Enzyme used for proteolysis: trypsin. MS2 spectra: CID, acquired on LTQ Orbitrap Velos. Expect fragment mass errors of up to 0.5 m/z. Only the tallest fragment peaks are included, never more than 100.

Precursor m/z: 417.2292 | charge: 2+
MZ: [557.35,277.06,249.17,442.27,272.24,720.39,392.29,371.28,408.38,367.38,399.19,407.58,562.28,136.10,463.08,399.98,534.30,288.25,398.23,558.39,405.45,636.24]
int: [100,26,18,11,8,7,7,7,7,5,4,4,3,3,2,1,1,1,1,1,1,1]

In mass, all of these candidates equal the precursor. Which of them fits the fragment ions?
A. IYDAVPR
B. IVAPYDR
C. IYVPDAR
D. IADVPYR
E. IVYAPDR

IYDAVPR, candidate A. b and y ions with a match: 9 for A, 1 for B, 3 for C, 3 for D and 1 for E.

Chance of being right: 0.99
Fragment assignments: 272.24 y2 +PR, 371.28 y3 +V, 442.27 y4 +A, 557.35 y5 +D, 720.39 y6 +Y, 277.06 b2 +IY, 392.29 b3 +D, 562.28 b5 +AV, 249.17 a2, 408.38 precursor-H2O++, 136.10 Y immonium, 558.39 y5 isotope